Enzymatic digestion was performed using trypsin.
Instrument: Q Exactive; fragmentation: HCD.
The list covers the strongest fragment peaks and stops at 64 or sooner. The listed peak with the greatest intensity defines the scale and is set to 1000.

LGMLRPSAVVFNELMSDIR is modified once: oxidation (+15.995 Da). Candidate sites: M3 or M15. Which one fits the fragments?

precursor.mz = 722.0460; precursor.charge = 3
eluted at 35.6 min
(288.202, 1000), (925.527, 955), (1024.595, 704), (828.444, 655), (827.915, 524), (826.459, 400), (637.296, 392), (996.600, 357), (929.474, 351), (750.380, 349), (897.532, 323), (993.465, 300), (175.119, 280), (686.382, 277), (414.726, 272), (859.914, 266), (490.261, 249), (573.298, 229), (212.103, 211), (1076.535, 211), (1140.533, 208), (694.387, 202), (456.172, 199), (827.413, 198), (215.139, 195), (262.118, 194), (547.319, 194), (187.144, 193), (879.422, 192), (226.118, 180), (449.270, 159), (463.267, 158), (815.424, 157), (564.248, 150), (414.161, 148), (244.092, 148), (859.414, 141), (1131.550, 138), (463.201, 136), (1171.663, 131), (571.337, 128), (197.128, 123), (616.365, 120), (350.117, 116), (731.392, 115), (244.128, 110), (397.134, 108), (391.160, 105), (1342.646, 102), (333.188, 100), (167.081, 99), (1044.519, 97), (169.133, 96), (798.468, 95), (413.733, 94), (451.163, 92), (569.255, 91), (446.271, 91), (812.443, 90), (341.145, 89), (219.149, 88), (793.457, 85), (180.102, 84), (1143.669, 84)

It is M15, and not M3, that fits b8 at 826.459, b9 at 925.527 and b10 at 1024.595. The peptide is LGMLRPSAVVFNELM[+15.9949]SDIR; the site is M15.

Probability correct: 0.99
Fragment annotation: 175.119 [y1] | 288.202 [y2] | 391.160 [internal FNE] | 413.733 [b8++] | 463.267 [b9++] | 490.261 [y4] | 571.337 [b5] | 573.298 [y5-CH4SO] | 637.296 [y5] | 686.382 [y6-CH4SO] | 750.380 [y6] | 798.468 [a8] | 815.424 [y7-CH4SO] | 826.459 [b8] | 879.422 [y7] | 897.532 [a9] | 925.527 [b9] | 993.465 [y8] | 996.600 [a10] | 1024.595 [b10] | 1076.535 [y9-CH4SO] | 1140.533 [y9] | 1143.669 [a11] | 1171.663 [b11]